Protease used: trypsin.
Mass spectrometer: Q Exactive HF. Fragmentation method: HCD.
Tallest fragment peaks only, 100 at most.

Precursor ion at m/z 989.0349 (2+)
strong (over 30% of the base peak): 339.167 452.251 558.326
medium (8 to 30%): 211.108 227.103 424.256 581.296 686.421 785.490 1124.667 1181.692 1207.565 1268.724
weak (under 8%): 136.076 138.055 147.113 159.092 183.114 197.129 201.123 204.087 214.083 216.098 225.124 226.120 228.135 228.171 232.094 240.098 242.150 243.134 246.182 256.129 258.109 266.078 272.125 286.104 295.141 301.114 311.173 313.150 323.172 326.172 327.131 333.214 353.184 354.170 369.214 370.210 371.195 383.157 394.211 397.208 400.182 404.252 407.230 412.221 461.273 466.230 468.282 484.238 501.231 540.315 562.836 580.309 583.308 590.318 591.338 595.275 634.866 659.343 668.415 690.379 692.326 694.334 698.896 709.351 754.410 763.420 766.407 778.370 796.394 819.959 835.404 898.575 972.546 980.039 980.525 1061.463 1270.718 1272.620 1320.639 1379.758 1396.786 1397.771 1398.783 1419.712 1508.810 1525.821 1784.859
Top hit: [Glu->pyro-Glu]-EVQLQESGPELVKPGASVK
Confidence: 75%
Lower-ranked matches: another sequence or form (25%)
Peak assignments:
mz,ion
147.113,y1
246.182,y2
333.214,y3
404.252,y4
461.273,y5
558.326,y6
686.421,y7
785.490,y8
898.575,y9
1124.667,y11
562.836,y11²⁺
1181.692,y12
1268.724,y13
634.866,y13²⁺
1397.771,y14
1525.821,y15
763.420,y15²⁺
819.959,y16²⁺
211.108,b2
339.167,b3
452.251,b4
580.309,b5
709.351,b6
228.171,y2-H2O
540.315,y6-H2O
668.415,y7-H2O
1379.758,y14-H2O
690.379,y14-H2O²⁺
1508.810,y15-NH3
754.410,y15-H2O²⁺
692.326,b6-NH3
778.370,b7-H2O
835.404,b8-H2O
183.114,a2
311.173,a3
424.256,a4
980.039,precursor-H2O²⁺
980.525,precursor-NH3²⁺
216.098,internal GAS
225.124,internal EL-H2O
226.120,internal PGA
227.103,internal PE
228.135,internal VQ
240.098,internal QE-H2O
242.150,internal QL
243.134,internal EL
258.109,internal QE
313.150,internal PGAS
353.184,internal LQE-H2O
370.210,internal QLQ
371.195,internal LQE
397.208,internal GPEL
412.221,internal PGASV
1398.783,y14 13C